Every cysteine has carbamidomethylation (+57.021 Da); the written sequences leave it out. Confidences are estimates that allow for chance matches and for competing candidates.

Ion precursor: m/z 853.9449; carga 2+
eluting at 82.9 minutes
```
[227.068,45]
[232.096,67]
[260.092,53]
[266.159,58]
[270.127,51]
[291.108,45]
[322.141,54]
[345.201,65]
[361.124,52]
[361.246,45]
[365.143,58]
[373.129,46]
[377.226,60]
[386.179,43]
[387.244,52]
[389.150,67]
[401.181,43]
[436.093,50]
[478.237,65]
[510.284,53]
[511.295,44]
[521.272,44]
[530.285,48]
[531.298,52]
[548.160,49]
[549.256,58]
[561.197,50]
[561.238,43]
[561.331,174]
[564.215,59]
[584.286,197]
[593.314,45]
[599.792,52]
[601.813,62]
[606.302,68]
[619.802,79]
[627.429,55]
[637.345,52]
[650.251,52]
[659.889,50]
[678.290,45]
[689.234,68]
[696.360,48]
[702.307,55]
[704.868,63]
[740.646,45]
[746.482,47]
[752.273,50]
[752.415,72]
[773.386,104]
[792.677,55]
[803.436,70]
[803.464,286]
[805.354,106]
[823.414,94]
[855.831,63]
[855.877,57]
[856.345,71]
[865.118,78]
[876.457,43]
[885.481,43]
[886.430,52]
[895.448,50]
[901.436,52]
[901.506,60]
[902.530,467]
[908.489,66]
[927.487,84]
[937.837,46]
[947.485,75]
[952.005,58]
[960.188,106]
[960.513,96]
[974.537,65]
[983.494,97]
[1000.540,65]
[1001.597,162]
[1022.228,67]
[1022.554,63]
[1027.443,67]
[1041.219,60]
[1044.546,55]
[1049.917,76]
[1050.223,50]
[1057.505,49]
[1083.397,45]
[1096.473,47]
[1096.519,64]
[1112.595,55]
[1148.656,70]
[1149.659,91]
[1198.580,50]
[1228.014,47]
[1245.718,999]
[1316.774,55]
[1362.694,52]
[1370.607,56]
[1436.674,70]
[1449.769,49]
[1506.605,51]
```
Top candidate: DGSMAPFVVSVQQLTK (0.99)
PTMs: none
Formula: C75H123N19O24S
Error: +2.5 ppm
Bond coverage: 8 of 15
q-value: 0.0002
Order not fixed by the main ion series: D1-S3, S10-Q13, L14-K16
Fragment annotation:
* 361.246 = y3
* 803.464 = y7
* 902.530 = y8
* 1001.597 = y9
* 1148.656 = y10
* 1245.718 = y11
* 1316.774 = y12
* 260.092 = b3
* 805.354 = b8
* 886.430 = b9-H2O
* 232.096 = a3
* 1149.659 = y10 iso1

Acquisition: Proteolysis was carried out with trypsin. Acquired on timsTOF Pro.